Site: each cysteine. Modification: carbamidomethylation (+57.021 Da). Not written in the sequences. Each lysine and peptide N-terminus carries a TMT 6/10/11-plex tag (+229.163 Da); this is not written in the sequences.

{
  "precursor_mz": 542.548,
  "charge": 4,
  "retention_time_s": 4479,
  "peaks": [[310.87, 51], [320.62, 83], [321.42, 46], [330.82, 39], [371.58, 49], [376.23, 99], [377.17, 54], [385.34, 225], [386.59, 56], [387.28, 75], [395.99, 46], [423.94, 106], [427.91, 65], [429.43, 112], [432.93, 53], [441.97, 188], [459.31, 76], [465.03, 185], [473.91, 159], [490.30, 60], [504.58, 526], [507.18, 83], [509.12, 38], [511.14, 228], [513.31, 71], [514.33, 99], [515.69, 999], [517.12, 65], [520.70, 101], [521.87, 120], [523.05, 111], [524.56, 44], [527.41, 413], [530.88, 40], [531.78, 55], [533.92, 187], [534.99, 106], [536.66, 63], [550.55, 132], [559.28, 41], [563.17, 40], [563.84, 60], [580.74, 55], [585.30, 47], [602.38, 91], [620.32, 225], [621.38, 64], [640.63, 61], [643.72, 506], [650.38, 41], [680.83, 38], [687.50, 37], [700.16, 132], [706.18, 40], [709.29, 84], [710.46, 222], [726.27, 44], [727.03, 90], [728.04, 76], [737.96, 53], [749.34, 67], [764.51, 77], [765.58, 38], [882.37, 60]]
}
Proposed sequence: GHTDELWGLATHPFK, 99%
Modifications: only the fixed ones
Monoisotopic mass: 2166.1628 Da
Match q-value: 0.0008
Protein match: Echinoderm microtubule-associated protein-like 4 (EML4, Q9HC35)
Protein positions: 590-604
Cleavage: one end was not made by the enzyme
Stretches of unproven order: G1-H2, T3-D4, L9-H12, P13-F14
Marked peaks:
643.72,y9^2+
620.32,y3
385.34,b5^2+
550.55,y8^2+
700.16,y10^2+
521.87,y7^2+
429.43,y9^3+ or y5^2+
423.94,b2
376.23,y1
320.62,b4^2+
507.18,b3-18
621.38,y3 isotope
882.37,b6
563.17,b8^2+

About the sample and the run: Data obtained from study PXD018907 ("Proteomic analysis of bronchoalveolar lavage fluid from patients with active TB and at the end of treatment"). Organism(s): Homo sapiens. Sample details: material: bronchoalveolar lavage fluid supernatant; mixed groups: active TB pretreatment and end of treatment in one TMT set; extract: albumin and IgG depleted, C18 StageTip fractionated peptides; fraction: fraction 7. The enzyme used for digestion was trypsin. How were the spectra acquired? On Orbitrap Fusion Lumos, using CID. Fragment masses are of low resolution, good to about 0.5 m/z.